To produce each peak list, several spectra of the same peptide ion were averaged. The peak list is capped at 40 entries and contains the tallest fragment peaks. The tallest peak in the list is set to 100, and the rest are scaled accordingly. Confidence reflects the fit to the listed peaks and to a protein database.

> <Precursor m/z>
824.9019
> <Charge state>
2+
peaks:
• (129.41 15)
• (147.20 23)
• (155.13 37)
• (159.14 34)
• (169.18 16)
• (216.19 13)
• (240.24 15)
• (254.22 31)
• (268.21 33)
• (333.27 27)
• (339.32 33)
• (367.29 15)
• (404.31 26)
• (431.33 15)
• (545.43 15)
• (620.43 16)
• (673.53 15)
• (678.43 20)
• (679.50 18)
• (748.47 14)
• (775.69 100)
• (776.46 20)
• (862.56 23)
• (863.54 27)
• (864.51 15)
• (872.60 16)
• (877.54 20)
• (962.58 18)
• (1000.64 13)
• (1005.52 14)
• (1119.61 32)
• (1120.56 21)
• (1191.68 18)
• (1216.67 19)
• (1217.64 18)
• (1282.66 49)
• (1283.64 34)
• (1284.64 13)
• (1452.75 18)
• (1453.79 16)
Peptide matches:
1) VPGIYNQEQTDAWK (99%)
Modifications: none
Formula: C74H109N19O24
Matched intensity: 58%
Residues whose order the peaks leave open: T10-D11
Annotated peaks: 147.20 -> y1 | 333.27 -> y2 | 404.31 -> y3 | 620.43 -> y5 | 748.47 -> y6 | 877.54 -> y7 | 1005.52 -> y8 | 1119.61 -> y9 | 1282.66 -> y10 | 1452.75 -> y12 | 775.69 -> y13++ | 254.22 -> b3 | 367.29 -> b4 | 169.18 -> a2 | 339.32 -> a4 | 159.14 -> immonium W | 1120.56 -> y9 13C | 1283.64 -> y10 13C | 1453.79 -> y12 13C

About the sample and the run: The sample analysed here came from Zea mays. Fragmentation method: HCD. Fragment masses are of low resolution, good to about 0.5 m/z.